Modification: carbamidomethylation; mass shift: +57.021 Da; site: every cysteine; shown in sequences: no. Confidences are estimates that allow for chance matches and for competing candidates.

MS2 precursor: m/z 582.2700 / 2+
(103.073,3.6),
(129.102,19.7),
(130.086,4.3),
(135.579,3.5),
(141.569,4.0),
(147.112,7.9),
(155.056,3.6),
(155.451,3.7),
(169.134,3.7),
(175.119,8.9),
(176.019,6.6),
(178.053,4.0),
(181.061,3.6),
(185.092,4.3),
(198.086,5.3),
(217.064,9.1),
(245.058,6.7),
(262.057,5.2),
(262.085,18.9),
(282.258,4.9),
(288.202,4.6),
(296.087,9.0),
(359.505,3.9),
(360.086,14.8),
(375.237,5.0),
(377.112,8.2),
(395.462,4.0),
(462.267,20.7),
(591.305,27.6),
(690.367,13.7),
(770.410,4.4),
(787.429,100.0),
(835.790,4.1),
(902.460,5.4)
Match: M[+15.9949]NDPVESSLR
Assignment confidence: almost certain, 99%
Calculated monoisotopic mass: 1162.5288 Da | Error: -2.9 ppm | Intensity explained: 65% | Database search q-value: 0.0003 | From protein: Ankyrin-3 (ANK3, Q12955) | Taxon: Homo sapiens | Stretches of unproven order: M1-N2, P4-V5
Peak assignments: 175.119 [y1], 198.086 [b2-CH4SO], 245.058 [b2-NH3], 262.085 [b2], 288.202 [y2], 360.086 [b3-NH3], 375.237 [y3], 377.112 [b3], 462.267 [y4], 591.305 [y5], 770.410 [y7-NH3], 787.429 [y7], 902.460 [y8]

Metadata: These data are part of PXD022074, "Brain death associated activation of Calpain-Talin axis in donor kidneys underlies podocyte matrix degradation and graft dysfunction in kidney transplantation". The sample originates from Homo sapiens. Conditions of this sample: run type: fraction series; material: kidney cortex biopsy, pooled; fraction: gel slice 06. Peptides were generated by digestion with trypsin. Instrument = Q Exactive HF.